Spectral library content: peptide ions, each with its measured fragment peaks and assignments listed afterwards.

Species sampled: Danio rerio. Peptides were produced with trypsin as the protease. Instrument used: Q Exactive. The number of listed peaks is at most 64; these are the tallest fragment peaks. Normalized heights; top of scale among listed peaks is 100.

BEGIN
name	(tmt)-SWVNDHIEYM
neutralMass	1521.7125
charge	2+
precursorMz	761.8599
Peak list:
110.072: 100 = imm. H
136.076: 7 = imm. Y
147.478: 6
230.171: 21 = cleaved tag
470.746: 7
484.744: 24 = b6++
503.283: 22 = b2
602.350: 9 = b3
662.385: 7
716.389: 24 = b4
831.420: 98 = b5
END
Assignment confidence: firm

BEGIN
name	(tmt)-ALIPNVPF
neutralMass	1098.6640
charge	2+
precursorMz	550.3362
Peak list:
120.081: 17 = imm. F
221.085: 17
225.043: 18
230.171: 16 = cleaved tag
239.095: 43
263.139: 62 = y2
301.208: 40 = b1
309.544: 11
386.298: 16 = a2
414.292: 100 = b2
527.377: 60 = b3
738.474: 19 = b5
753.288: 11
END
Assignment confidence: firm